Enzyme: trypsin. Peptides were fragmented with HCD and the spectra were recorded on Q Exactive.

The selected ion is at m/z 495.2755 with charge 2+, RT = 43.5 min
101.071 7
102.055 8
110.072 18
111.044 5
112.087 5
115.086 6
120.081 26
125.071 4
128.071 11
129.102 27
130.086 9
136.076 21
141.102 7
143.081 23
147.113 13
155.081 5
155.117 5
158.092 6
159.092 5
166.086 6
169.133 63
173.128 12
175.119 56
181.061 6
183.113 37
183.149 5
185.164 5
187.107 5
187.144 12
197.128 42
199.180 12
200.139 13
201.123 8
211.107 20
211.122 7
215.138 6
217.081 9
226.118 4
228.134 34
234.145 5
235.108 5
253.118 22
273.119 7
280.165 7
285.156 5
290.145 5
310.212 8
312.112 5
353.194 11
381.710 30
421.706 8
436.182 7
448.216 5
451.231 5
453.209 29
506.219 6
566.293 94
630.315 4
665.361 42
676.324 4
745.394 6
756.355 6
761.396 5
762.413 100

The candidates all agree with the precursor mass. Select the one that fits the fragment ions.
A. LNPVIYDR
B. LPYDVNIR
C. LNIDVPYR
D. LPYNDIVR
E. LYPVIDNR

Select A (LNPVIYDR).

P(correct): 99%
Interpreted peaks: 762.41 y6 | 566.29 y4 | 169.13 internal PV-CO | 175.12 y1 | 665.36 y5 | 197.13 internal PV | 228.13 b2 | 381.71 y6++ | 453.21 y3 | 136.08 Y immonium | 211.11 b2-NH3 | 200.14 a2 | 310.21 internal PVI | 273.12 y2-NH3 | 436.18 y3-NH3 | 745.39 y6-NH3 | 158.09 y1-NH3 | 112.09 R-NH3 immonium | 290.15 y2